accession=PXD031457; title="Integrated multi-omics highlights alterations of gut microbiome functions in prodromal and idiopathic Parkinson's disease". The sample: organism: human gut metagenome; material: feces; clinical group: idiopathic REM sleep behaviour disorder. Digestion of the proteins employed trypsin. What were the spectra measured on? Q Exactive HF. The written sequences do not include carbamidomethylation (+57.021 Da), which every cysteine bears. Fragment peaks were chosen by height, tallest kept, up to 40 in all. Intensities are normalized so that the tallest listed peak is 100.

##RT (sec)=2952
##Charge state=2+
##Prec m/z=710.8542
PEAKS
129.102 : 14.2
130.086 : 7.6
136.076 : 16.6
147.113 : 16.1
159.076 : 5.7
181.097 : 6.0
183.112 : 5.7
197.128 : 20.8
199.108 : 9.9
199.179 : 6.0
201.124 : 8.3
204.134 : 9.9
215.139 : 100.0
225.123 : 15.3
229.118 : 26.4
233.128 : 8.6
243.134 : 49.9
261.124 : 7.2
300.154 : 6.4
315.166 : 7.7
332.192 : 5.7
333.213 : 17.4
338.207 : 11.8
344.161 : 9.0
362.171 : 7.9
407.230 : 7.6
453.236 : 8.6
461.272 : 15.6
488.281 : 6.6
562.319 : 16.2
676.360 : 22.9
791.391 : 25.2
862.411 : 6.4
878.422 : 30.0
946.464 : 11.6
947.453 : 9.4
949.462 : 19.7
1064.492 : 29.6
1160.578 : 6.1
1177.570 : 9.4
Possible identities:
1. YPTISQENGVQGK, probability 99%
Modifications: none | Elemental formula: C61H97N17O22 | Precursor error: -3.9 ppm | Bond coverage: 7 of 12 | Observed mass: 1419.694 Da
Peak assignments:
136.076	imm(Y)
147.113	y1
129.102	y1-18
946.464	y9
204.134	y2
344.161	b3-18
233.128	a2
362.171	b3
315.166	y3-17
130.086	y1-17
261.124	b2
488.281	y5
1160.578	y11
332.192	y3